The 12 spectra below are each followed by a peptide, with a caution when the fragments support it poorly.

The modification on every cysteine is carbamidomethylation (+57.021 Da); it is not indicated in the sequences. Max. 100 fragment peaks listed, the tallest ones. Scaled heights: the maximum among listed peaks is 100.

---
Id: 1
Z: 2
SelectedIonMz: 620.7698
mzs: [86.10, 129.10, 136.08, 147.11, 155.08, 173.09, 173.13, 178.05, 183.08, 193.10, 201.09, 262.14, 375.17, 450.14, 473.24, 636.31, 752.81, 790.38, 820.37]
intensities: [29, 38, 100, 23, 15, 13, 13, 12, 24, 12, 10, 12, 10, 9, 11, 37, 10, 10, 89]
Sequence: EAGYSQDDIDK [fairly confident, 90%]
PTMs: none | Elemental formula: C51H77N13O23 | Mass error: -0.4 ppm | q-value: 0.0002 | Protein match: cellulase (Fjoh_3868, A5FD37) | Protein positions: 53-63 | Organism: Flavobacterium johnsoniae | Measured neutral mass: 1239.525 Da
Fragment matches: 147.11 -> y1+; 262.14 -> y2+; 820.37 -> y7+; 201.09 -> b2+; 129.10 -> y1-H2O+; 183.08 -> b2-H2O+; 173.09 -> a2+; 86.10 -> immonium L/I; 136.08 -> immonium Y

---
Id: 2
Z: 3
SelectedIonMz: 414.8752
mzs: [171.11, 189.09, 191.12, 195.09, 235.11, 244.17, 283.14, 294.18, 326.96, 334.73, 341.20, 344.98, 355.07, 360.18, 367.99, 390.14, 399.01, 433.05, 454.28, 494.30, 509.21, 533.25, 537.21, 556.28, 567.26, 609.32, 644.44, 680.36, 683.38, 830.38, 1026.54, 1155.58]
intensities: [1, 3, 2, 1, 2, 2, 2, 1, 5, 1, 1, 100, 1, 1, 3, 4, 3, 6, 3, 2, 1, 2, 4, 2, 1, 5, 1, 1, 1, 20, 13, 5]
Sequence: SENRFDLSFK [fairly confident, 90%]
PTMs: none | Elemental formula: C55H83N15O18 | Mass error: -0.2 ppm | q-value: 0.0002 | Protein match: Uncharacterized protein (SAMN05444388_101456, A0A1M5GKI6) | Protein positions: 73-82 | Organism: Flavobacterium johnsoniae | Measured neutral mass: 1241.604 Da
Fragment matches: 294.18 -> y2+; 494.30 -> y4+; 609.32 -> y5+; 1026.54 -> y8+; 1155.58 -> y9+; 235.11 -> b4-H2O++; 189.09 -> a2+

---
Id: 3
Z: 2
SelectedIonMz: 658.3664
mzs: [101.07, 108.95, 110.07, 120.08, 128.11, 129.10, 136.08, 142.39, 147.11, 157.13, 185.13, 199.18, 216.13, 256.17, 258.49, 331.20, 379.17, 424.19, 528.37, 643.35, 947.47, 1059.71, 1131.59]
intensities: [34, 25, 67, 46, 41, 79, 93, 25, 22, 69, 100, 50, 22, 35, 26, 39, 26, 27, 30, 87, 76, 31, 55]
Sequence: LAALSETLWSPK [fairly confident, 90%]
PTMs: none | Elemental formula: C61H98N14O18 | Mass error: -0.1 ppm | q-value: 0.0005 | Protein match: beta-N-acetylhexosaminidase (Fjoh_2039, A5FIA4) | Protein positions: 502-513 | Organism: Flavobacterium johnsoniae | Measured neutral mass: 1314.718 Da
Fragment matches: 147.11 -> y1+; 331.20 -> y3+; 947.47 -> y8+; 1131.59 -> y10+; 185.13 -> b2+; 256.17 -> b3+; 129.10 -> y1-H2O+; 157.13 -> a2+

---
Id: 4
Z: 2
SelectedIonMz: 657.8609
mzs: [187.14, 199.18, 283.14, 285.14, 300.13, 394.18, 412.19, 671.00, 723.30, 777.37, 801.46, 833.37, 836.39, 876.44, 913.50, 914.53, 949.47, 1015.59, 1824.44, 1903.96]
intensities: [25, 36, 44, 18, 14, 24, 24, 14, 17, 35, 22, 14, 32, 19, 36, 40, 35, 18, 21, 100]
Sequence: NGQTLWNGLALK [fairly confident, 90%]
PTMs: none | Elemental formula: C59H95N17O17 | Mass error: -1.5 ppm | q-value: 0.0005 | Protein match: Xylan alpha-1,2-glucuronidase (SAMN05444388_12217, A0A1M5W2L5) | Protein positions: 620-631 | Organism: Flavobacterium johnsoniae | Measured neutral mass: 1313.707 Da
Fragment matches: 801.46 -> y7+; 914.53 -> y8+; 1015.59 -> y9+; 300.13 -> b3+

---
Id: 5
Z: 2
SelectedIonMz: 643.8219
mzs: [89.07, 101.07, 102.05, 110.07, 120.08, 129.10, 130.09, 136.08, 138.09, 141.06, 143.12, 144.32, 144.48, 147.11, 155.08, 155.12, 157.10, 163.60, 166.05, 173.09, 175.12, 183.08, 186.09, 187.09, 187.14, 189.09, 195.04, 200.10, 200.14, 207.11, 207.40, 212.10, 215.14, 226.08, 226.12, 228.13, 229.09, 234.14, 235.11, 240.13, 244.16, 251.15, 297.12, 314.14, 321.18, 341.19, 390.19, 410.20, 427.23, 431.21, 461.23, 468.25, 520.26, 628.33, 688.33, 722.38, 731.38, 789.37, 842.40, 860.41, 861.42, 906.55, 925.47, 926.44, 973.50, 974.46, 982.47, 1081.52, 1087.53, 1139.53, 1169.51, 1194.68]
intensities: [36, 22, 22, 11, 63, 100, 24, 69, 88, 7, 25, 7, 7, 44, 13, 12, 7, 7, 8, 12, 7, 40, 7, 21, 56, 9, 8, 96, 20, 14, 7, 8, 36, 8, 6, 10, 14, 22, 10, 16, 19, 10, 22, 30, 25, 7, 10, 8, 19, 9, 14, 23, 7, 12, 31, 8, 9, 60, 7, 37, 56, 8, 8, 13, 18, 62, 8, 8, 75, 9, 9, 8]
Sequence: AQNLATGYFSSK [confident, 99%]
PTMs: none | Elemental formula: C57H87N15O19 | Mass error: -0.8 ppm | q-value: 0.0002 | Protein match: CubicO group peptidase, beta-lactamase class C family (SAMN05444388_102226, A0A1M5IRV2) | Protein positions: 194-205 | Organism: Flavobacterium johnsoniae | Measured neutral mass: 1285.629 Da
Fragment matches: 147.11 -> y1+; 234.14 -> y2+; 321.18 -> y3+; 468.25 -> y4+; 688.33 -> y6+; 789.37 -> y7+; 860.41 -> y8+; 973.50 -> y9+; 1087.53 -> y10+; 200.10 -> b2+; 314.14 -> b3+; 427.23 -> b4+; 129.10 -> y1-H2O+; 130.09 -> y1-NH3+; 842.40 -> y8-H2O+; 183.08 -> b2-NH3+; 297.12 -> b3-NH3+; 410.20 -> b4-NH3+; 155.08 -> internal AT-H2O; 173.09 -> internal AT; 200.14 -> internal NL-CO; 207.11 -> internal FS-CO; 228.13 -> internal NL; 235.11 -> internal FS; 101.07 -> immonium Q; 120.08 -> immonium F; 136.08 -> immonium Y

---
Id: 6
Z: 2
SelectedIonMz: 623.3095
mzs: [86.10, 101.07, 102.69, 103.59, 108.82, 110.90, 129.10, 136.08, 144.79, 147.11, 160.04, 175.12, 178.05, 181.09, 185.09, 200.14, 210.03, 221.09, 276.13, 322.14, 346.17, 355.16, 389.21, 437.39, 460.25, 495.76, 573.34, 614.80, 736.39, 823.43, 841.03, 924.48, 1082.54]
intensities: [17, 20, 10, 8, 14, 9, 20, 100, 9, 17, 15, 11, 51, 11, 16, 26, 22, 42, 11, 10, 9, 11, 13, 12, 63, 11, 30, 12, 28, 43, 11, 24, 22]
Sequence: YGTTSYIANQK [confident, 99%]
PTMs: none | Elemental formula: C55H84N14O19 | Mass error: +0.6 ppm | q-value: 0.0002 | Measured neutral mass: 1244.604 Da
Fragment matches: 147.11 -> y1+; 389.21 -> y3+; 460.25 -> y4+; 573.34 -> y5+; 736.39 -> y6+; 823.43 -> y7+; 924.48 -> y8+; 1082.54 -> y10+; 221.09 -> b2+; 322.14 -> b3+; 129.10 -> y1-H2O+; 614.80 -> prec-NH3++; 86.10 -> immonium L/I; 101.07 -> immonium Q; 136.08 -> immonium Y

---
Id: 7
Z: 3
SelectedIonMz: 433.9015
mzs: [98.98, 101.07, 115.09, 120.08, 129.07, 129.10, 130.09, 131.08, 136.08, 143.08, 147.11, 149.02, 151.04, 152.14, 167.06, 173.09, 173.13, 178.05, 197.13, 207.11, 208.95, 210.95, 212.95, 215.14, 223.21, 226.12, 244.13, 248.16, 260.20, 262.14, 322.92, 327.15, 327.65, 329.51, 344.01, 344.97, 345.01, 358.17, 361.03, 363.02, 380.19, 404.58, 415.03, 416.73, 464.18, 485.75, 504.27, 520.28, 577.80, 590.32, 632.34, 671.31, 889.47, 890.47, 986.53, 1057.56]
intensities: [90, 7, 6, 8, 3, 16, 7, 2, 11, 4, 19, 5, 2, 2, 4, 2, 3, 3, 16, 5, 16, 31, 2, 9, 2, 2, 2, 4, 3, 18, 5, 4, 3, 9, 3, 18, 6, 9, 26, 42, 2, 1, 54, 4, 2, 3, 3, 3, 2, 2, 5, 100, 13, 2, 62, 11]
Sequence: EIAPGNKDINTK [confident, 99%]
PTMs: none | Elemental formula: C55H94N16O20 | Mass error: -0.3 ppm | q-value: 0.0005 | Protein match: Carboxypeptidase regulatory-like domain-containing protein (SAMN05444388_104406, A0A1M5N398) | Protein positions: 36-47 | Organism: Flavobacterium johnsoniae | Measured neutral mass: 1298.683 Da
Fragment matches: 147.11 -> y1+; 248.16 -> y2+; 590.32 -> y5+; 416.73 -> y7++; 889.47 -> y8+; 986.53 -> y9+; 329.51 -> y9+++; 1057.56 -> y10+; 129.10 -> y1-H2O+; 130.09 -> y1-NH3+; 173.09 -> y3-NH3++; 520.28 -> y10-H2O++; 215.14 -> a2+

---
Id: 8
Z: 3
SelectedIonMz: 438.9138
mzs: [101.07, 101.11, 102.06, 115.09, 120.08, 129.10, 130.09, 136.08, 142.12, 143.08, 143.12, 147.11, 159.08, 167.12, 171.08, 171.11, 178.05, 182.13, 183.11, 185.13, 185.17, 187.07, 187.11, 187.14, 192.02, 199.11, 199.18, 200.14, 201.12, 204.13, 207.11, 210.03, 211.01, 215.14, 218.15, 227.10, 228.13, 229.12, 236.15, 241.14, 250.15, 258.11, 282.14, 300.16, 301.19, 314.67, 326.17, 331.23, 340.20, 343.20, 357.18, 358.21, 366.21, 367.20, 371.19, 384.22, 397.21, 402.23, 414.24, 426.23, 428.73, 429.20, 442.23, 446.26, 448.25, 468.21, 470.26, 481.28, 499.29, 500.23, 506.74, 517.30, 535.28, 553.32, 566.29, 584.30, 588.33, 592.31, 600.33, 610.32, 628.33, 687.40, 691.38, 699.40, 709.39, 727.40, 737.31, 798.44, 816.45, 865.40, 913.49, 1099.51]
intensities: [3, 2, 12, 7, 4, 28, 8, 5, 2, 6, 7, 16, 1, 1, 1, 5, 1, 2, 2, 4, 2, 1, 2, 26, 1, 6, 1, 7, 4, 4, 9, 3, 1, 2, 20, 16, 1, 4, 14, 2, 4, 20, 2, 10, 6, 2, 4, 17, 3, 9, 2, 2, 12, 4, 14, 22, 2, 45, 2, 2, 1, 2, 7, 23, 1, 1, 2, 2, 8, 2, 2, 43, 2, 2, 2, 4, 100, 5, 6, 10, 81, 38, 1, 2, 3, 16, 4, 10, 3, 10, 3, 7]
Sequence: KATTPEVAADLAK [confident, 99%]
PTMs: none | Elemental formula: C57H99N15O20 | Mass error: +0.4 ppm | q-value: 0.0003 | Protein match: TPR repeat-containing protein (Fjoh_0488, A5FMN9) | Protein positions: 437-449 | Organism: Flavobacterium johnsoniae | Measured neutral mass: 1313.720 Da
Fragment matches: 147.11 -> y1+; 218.15 -> y2+; 331.23 -> y3+; 446.26 -> y4+; 517.30 -> y5+; 588.33 -> y6+; 687.40 -> y7+; 816.45 -> y8+; 913.49 -> y9+; 200.14 -> b2+; 301.19 -> b3+; 402.23 -> b4+; 499.29 -> b5+; 250.15 -> b5++; 628.33 -> b6+; 314.67 -> b6++; 727.40 -> b7+; 798.44 -> b8+; 129.10 -> y1-H2O+; 130.09 -> y1-NH3+; 201.12 -> y2-NH3+; 448.25 -> y9-H2O++; 182.13 -> b2-H2O+; 183.11 -> b2-NH3+; 384.22 -> b4-H2O+; 481.28 -> b5-H2O+; 241.14 -> b5-H2O++; 610.32 -> b6-H2O+; 709.39 -> b7-H2O+; 426.23 -> b9-H2O++; 101.11 -> a1+; 600.33 -> a6+; 115.09 -> internal AA-CO; 143.08 -> internal AA; 143.12 -> internal VA-CO; 159.08 -> internal AD-CO; 171.11 -> internal VA; 185.13 -> internal LA; 187.07 -> internal AD; 199.11 -> internal TP; 227.10 -> internal PE; 229.12 -> internal EV; 258.11 -> internal AAD; 282.14 -> internal TTP-H2O; 300.16 -> internal TTP; 326.17 -> internal PEV; 357.18 -> internal VAAD; 371.19 -> internal ATTP; 397.21 -> internal PEVA; 429.20 -> internal TTPE; 102.06 -> immonium E

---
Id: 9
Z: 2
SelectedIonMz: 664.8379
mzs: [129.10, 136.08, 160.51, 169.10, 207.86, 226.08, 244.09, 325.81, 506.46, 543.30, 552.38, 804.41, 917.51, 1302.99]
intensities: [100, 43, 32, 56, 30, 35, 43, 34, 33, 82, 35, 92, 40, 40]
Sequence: ENPALNAELETK [fairly confident, 90%]
PTMs: none | Elemental formula: C56H93N15O22 | Mass error: -0.5 ppm | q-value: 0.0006 | Protein match: Peptidase family M14-like protein (Fjoh_2612, A5FGM7) | Protein positions: 526-537 | Organism: Flavobacterium johnsoniae | Measured neutral mass: 1327.661 Da
Fragment matches: 804.41 -> y7+; 917.51 -> y8+; 543.30 -> y10++; 244.09 -> b2+; 129.10 -> y1-H2O+; 226.08 -> b2-H2O+; 169.10 -> internal PA

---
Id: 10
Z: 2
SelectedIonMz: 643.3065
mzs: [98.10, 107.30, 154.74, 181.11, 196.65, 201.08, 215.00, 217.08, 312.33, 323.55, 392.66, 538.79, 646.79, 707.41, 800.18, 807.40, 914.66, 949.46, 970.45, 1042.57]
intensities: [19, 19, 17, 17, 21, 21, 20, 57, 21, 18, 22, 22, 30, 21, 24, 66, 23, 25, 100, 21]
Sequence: TDVYNEFIER [fairly confident, 90%]
PTMs: none | Elemental formula: C57H84N14O20 | Mass error: -0.1 ppm | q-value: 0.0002 | Measured neutral mass: 1284.598 Da
Fragment matches: 807.40 -> y6+; 970.45 -> y7+; 217.08 -> b2+

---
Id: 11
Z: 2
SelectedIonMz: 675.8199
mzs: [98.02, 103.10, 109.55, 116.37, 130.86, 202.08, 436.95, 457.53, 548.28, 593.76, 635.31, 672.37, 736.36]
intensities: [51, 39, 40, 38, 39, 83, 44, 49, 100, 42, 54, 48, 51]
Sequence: NSNDALEKNM[Oxidation]AK [tentative, 60%]; alternatively none of these [tentative, 40%]
Measured neutral mass: 1349.625 Da
Fragment matches: 736.36 -> y6+; 202.08 -> b2+; 672.37 -> y6-CH4SO+; 593.76 -> b11-H2O++

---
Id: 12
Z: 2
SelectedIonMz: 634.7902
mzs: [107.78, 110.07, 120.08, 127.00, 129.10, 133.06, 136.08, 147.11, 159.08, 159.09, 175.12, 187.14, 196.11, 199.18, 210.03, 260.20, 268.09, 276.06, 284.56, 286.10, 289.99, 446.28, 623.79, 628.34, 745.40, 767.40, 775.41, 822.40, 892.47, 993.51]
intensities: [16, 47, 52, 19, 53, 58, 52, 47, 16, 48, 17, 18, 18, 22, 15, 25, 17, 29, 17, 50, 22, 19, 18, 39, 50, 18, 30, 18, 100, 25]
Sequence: DCTFANNWLK [confident, 99%]
PTMs: only the fixed ones | Elemental formula: C56H81N15O17S | Mass error: +0.2 ppm | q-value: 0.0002 | Measured neutral mass: 1267.566 Da
Fragment matches: 147.11 -> y1+; 260.20 -> y2+; 745.40 -> y6+; 892.47 -> y7+; 993.51 -> y8+; 276.06 -> b2+; 129.10 -> y1-H2O+; 120.08 -> immonium F; 159.09 -> immonium W

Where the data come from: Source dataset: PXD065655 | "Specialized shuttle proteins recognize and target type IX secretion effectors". Source organism: Flavobacterium johnsoniae. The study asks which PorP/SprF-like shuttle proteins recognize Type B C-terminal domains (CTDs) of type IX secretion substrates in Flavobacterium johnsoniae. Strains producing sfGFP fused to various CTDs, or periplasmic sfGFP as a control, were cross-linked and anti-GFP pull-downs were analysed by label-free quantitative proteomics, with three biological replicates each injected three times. Protein digestion was performed with trypsin. Instrument = Q Exactive Plus. Fragment m/z values are singly charged equivalents where a charge could be assigned, and as recorded otherwise.